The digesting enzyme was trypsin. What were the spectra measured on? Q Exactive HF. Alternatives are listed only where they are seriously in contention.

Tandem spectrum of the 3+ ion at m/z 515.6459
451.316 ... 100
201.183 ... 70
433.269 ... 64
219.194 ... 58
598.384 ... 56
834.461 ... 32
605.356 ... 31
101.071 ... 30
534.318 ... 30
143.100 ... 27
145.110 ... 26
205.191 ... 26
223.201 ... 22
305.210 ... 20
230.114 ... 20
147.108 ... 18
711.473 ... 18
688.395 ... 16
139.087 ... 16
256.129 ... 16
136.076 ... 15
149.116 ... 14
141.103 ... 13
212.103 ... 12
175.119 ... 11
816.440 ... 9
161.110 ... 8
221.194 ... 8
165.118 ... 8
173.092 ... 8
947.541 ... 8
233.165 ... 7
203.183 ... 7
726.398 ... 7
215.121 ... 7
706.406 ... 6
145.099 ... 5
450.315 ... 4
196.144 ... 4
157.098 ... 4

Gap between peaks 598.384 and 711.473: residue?
A difference of 113.089 is observed; it matches leucine or isoleucine (L/I), residue mass 113.084.

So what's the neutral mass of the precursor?
By the relation M = (m/z − 1.00728) × 3, M is 1543.916 Da.

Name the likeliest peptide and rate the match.
[iTRAQ8plex]-QTATQLFK[iTRAQ8plex]
How sure: 99%

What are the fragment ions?
451.316 (y1) | 598.384 (y2) | 711.473 (y3) | 433.269 (b1) | 534.318 (b2) | 605.356 (b3) | 706.406 (b4) | 834.461 (b5) | 947.541 (b6) | 688.395 (b4-H2O) | 816.440 (b5-H2O) | 145.099 (internal-TA-CO) | 173.092 (internal-TA) | 212.103 (internal-TQ-H2O) | 230.114 (internal-TQ) | 101.071 (imm(Q)) | 305.210 (whole tag)

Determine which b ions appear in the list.
b1, b2, b3, b4, b5 and b6.

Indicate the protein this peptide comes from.
60S ribosomal protein L7a (A0A3Q1GT63), residues 90 to 97.

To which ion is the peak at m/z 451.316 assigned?
m/z 451.316 = y1; the last residue (K), charge 1+.